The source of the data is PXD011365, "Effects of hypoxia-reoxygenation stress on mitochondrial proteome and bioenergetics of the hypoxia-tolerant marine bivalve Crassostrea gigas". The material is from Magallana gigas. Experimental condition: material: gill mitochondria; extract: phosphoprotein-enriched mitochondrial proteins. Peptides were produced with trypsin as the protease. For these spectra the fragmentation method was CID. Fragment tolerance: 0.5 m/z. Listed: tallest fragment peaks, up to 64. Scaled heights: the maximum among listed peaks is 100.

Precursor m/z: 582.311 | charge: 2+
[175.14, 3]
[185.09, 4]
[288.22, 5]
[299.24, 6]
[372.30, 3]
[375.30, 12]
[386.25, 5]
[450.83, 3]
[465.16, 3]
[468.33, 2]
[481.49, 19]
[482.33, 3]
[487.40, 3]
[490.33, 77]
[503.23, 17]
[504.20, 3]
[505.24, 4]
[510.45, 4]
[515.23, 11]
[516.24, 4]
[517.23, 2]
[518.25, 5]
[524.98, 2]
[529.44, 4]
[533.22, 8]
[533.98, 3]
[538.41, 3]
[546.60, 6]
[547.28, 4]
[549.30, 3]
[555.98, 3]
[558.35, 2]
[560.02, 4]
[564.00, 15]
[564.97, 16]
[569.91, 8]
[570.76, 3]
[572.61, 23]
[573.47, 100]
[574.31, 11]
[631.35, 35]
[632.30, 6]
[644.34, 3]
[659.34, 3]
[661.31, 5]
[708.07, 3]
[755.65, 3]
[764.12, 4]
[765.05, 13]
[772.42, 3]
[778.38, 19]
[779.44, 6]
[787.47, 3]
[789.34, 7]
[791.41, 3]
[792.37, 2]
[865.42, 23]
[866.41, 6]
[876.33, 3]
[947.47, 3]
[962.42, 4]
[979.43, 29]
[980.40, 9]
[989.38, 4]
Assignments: 573.47: p-18^2, 490.33: y8^2, 631.35: y5, 979.43: y8, 865.42: y7, 778.38: y6, 503.23: y4, 375.30: y3, 515.23: b5-18, 980.40: y8 13C, 533.22: b5, 789.34: b7, 866.41: y7 13C, 779.44: y6 13C, 299.24: b3, 632.30: y5 13C, 661.31: b6, 288.22: y2, 386.25: b4, 185.09: b2, 989.38: b9, 962.42: y8-17, 505.24: a5, 644.34: b6-17, 772.42: b7-17, 504.20: y4 13C, 175.14: y1, 876.33: b8
Hits:
* AINSFQQSLR | 99%
Molecular formula: C50H82N16O16
Calculated monoisotopic mass: 1162.6095 Da
Share of listed intensity explained: 68%
Backbone bonds with an ion: 8 of 9